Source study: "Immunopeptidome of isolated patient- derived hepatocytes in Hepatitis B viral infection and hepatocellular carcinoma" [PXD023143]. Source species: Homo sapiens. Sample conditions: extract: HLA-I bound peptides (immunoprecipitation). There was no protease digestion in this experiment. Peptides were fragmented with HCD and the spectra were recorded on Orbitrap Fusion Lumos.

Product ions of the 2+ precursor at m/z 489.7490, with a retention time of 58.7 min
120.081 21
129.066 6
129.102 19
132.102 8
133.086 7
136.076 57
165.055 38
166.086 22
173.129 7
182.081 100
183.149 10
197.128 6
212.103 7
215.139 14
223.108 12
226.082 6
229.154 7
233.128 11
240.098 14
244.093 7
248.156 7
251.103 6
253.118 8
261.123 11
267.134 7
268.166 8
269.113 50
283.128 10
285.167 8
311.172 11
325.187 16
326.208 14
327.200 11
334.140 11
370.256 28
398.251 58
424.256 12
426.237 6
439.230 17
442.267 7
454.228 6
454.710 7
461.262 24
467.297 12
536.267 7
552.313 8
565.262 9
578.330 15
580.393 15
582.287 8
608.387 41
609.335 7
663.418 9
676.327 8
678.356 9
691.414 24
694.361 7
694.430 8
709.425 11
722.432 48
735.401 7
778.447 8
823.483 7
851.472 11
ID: NPVQLGSTY, 0.99
Calculated monoisotopic mass: 977.4818 Da
Error: +1.7 ppm
Matched intensity: 24%
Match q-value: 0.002
Protein: C-type lectin domain family 12 member A (CLEC12A, Q5QGZ9)
Location: 253-261
Stretches of unproven order: N1-P2
Peak annotations:
  136.076 immonium Y
  182.081 y1
  212.103 b2
  283.128 y2
  311.172 b3
  325.187 PVQ internal
  439.230 b4
  552.313 b5
  609.335 b6
  678.356 b7-H2O